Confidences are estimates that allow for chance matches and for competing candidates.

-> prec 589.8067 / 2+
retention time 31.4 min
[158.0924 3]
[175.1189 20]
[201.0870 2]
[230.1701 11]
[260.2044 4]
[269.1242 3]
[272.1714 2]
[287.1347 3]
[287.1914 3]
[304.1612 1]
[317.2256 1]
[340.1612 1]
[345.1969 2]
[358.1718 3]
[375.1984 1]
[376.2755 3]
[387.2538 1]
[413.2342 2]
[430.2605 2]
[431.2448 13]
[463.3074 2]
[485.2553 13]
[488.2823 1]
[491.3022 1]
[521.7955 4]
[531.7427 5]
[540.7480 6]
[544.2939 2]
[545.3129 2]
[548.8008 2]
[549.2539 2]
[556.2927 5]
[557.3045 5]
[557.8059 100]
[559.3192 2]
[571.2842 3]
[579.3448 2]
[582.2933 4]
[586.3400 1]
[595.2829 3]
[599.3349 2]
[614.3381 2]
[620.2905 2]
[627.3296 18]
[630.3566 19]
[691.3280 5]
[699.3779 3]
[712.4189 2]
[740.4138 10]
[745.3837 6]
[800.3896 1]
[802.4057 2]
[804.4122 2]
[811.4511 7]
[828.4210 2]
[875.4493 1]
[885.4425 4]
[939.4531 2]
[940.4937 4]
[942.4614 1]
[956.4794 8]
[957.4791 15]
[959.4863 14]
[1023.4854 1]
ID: [TMT6plex]-GM[Oxidation]DAALAER [very high, 99%]
Mods: a TMT 6/10/11-plex tag on the N-terminus and oxidation on M2
Molecular formula: C45[13C]4H84N13[15N]O17S
Monoisotopic mass: 1177.5964 Da
Mass error: +2.1 ppm
Intensity explained: 64%
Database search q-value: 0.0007
Source protein: MICOS complex subunit Mic60 (Mitofilin, P91928)
Protein positions: 525-533
Taxon: Drosophila melanogaster
Peak labels:
- 175.1189: y1
- 304.1612: y2
- 375.1984: y3
- 488.2823: y4
- 559.3192: y5
- 630.3566: y6
- 745.3837: y7
- 287.1914: b1
- 549.2539: b3
- 620.2905: b4
- 691.3280: b5
- 804.4122: b6
- 875.4493: b7
- 158.0924: y1-NH3
- 287.1347: y2-NH3
- 358.1718: y3-NH3
- 828.4210: y8-CH4SO
- 485.2553: b3-CH4SO
- 556.2927: b4-CH4SO
- 627.3296: b5-CH4SO
- 740.4138: b6-CH4SO
- 811.4511: b7-CH4SO
- 940.4937: b8-CH4SO
- 557.8059: p-CH4SO++
- 230.1701: tag ion

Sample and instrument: Sample from Drosophila melanogaster. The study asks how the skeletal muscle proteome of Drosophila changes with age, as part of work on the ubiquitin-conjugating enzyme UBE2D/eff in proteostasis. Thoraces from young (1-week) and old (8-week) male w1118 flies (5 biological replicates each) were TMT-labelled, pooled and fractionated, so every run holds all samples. The peptides come from proteins digested with trypsin. The spectra come from Orbitrap Fusion, and fragmentation was by HCD.